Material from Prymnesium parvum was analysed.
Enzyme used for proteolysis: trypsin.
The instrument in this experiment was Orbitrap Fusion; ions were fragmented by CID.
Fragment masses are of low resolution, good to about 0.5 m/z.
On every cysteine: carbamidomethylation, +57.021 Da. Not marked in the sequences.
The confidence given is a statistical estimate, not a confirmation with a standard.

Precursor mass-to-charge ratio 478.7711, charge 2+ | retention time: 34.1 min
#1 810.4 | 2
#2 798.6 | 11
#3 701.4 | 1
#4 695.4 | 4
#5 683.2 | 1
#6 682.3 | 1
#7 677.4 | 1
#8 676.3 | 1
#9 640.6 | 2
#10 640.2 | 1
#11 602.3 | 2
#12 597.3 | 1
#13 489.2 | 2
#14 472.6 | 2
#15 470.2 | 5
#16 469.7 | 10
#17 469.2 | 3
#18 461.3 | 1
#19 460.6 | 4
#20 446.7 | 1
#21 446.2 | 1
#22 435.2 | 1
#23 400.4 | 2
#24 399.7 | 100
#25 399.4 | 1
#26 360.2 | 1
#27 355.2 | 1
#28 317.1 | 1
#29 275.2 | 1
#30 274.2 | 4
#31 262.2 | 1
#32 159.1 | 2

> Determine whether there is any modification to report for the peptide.
None to report.

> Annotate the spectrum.
399.7 = y8^2; 798.6 = y8; 469.7 = precursor-H2O^2; 602.3 = y6; 159.1 = b2; 360.2 = y4

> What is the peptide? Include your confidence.
SAPVIEGGVK, 99%

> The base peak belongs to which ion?
The peak at m/z 399.7 belongs to y8^2, i.e. the last 8 residues (PVIEGGVK), charge 2+.

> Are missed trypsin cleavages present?
There are none.

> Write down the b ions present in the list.
b2.

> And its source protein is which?
Fimbrin (AB1Y20_003342, A0AB34JAL3), residues 49 to 58.